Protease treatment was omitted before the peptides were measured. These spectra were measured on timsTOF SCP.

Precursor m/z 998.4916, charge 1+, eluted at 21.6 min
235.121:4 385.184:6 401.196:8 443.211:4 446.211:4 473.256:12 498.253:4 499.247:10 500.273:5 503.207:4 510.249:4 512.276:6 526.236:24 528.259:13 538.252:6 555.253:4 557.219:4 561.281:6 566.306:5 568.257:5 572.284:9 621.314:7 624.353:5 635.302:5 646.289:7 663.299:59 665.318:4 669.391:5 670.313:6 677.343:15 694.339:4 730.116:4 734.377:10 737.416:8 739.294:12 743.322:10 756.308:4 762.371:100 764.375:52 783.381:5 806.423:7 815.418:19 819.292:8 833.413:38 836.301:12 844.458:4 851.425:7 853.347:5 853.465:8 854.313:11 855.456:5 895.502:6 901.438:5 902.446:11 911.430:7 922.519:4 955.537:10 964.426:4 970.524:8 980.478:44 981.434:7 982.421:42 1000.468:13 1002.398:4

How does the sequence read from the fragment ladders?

Precursor m/z 998.4916 at 1+ works out to 997.484 Da neutral mass.

Here is the y series, read from the C-terminus and starting from water plus a proton (19.018):
y(n) 473.256: +454.238 = a gap (residues unknown)
y(n) 677.343: +204.087 = a gap that fits F + G (order open)
y(n) 764.375: +87.032 = S
y(n) 901.438: +137.063 = H
Beyond the last y ion, up to the whole peptide (MH+): 97.05 = P

We read the b series from the N-terminus, starting from a proton (1.007):
b2 235.121: +234.114 = a gap that fits A + Y, or F + S, or H + P (order open)
b(n) 526.236: +291.115 = a gap that fits Q + Y (order open)
b(n) 663.299: +137.063 = H
b(n) 762.371: +99.072 = V
b(n) 833.413: +71.042 = A
Delta (MH+ - H2O - last b): 147.07 = F

Result: PHS[204.087 Da]HVAF, incomplete where a mass is shown.

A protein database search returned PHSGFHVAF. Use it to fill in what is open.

The gap of 204.087 is GF, calculated 204.090.
Its calculated mass is 997.477 Da, and the precursor gives 997.484.

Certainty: near certain, 99%
Fragment assignments: b7+ at 762.371, b6+ at 663.299, y7+ at 764.375, precursor-H2O+ at 980.478, b8+ at 833.413, b5+ at 526.236, b8-H2O+ at 815.418, y6+ at 677.343, y4+ at 473.256, a7+ at 734.377, precursor-NH3+ at 981.434, y8+ at 901.438, a6+ at 635.302, b2+ at 235.121, a5+ at 498.253